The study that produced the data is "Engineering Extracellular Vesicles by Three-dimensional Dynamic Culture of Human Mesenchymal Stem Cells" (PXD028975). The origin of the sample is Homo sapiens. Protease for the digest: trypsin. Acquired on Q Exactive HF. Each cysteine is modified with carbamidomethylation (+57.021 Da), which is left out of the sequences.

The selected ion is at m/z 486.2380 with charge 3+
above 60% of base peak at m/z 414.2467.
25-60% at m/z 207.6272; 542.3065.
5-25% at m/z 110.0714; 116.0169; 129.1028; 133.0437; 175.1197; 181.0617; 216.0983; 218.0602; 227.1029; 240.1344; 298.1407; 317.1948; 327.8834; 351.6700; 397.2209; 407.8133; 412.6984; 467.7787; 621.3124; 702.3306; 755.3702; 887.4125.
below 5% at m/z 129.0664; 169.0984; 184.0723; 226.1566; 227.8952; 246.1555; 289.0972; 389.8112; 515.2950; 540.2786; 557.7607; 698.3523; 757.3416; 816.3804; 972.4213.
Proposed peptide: SQKPEAGGCGAPAAR
Probability: 0.99
Not ruled out: n/a
Modified residues: only the fixed ones
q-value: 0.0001
From protein: TBC1 domain family member 4 (TBC1D4, O60343)
Protein's organism: Homo sapiens
Neutral mass: 1455.692 Da
Fragment matches: 175.12 y1; 246.16 y2; 317.19 y3; 414.25 y4; 207.63 y4++; 542.31 y6; 702.33 y7; 351.67 y7++; 816.38 y9; 887.41 y10; 621.31 y13++; 216.10 b2; 698.35 b7; 755.37 b8; 972.42 b10; 397.22 y4-NH3; 129.07 AG internal; 169.10 AP internal; 218.06 GC internal; 226.16 KP internal; 227.10 PE internal; 240.13 APA internal; 289.10 CGA internal; 298.14 PEA internal; 133.04 imm(C(cam))